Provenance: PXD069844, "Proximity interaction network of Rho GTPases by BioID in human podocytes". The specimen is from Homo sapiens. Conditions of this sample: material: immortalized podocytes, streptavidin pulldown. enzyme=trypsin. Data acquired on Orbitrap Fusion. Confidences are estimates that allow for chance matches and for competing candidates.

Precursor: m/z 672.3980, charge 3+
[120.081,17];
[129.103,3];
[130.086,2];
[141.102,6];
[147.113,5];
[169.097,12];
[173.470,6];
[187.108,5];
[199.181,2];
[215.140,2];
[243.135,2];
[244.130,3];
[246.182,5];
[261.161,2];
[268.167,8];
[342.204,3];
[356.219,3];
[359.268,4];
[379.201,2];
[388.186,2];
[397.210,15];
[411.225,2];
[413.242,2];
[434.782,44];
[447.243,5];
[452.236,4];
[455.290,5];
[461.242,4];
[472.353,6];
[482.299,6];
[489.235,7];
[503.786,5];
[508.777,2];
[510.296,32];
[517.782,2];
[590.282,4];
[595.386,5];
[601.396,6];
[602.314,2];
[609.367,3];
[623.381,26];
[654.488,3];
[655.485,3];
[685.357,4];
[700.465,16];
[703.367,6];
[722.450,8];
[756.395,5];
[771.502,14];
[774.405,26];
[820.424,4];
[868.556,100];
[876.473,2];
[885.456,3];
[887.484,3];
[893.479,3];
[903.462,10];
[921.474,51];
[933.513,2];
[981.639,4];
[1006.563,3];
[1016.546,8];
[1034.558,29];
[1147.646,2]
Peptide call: TGSGK[+58.0055]TLAFLIPAVELIVK (leaning, 70%)
Neutral mass: 2014.172 Da
Peak identities: 120.08 F immonium | 129.10 y1-H2O | 130.09 y1-NH3 | 141.10 internal PA-CO | 147.11 y1 | 169.10 internal PA | 215.14 internal TL | 243.14 internal EL | 244.13 internal GK[+58.0055] | 246.18 y2 | 261.16 internal FL | 268.17 internal PAV | 342.20 internal VEL | 356.22 internal ELI | 359.27 y3 | 388.19 internal GSGK[+58.0055] | 397.21 internal PAVE | 413.24 internal AVEL | 434.78 y8++ | 452.24 b9-H2O++ | 455.29 internal VELI | 461.24 b9++ | 472.35 y4 | 489.24 b5 | 508.78 b10-H2O++ | 510.30 internal PAVEL | 517.78 b10++ | 590.28 b6 | 601.40 y5 | 623.38 internal PAVELI | 685.36 b7-H2O | 700.47 y6 | 703.37 b7 | 756.40 b8-H2O | 771.50 y7 | 774.41 b8 | 868.56 y8 | 893.48 a9 | 903.46 b9-H2O | 921.47 b9 | 981.64 y9 | 1006.56 a10 | 1016.55 b10-H2O | 1034.56 b10 | 1147.65 b11